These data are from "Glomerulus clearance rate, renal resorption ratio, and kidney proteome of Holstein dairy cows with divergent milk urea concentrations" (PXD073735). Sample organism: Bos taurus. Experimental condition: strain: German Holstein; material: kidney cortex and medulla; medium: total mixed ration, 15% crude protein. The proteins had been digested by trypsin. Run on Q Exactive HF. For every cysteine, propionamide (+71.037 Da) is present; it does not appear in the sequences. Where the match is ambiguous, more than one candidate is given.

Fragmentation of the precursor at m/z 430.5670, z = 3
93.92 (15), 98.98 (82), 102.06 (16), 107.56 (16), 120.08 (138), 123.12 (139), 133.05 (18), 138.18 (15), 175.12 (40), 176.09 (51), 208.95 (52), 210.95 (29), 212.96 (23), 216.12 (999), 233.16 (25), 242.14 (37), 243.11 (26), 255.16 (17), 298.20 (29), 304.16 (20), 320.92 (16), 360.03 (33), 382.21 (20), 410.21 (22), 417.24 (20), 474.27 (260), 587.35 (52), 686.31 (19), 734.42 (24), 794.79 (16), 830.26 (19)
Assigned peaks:
474.27  y4
120.08  immonium F
587.35  y5
175.12  y1
243.11  b3
734.42  y6
410.21  b5-NH3
304.16  y2
417.24  y3
686.31  b7-NH3
102.06  immonium E
Assignment: AGNALEFLGLER (prob. 99%)
PTMs: none; Formula: C57H92N16O18; Calculated mass: 1288.6776 Da; Share of listed intensity explained: 28%; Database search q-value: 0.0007; Residues the ladder does not order: A1-N3, A4-E6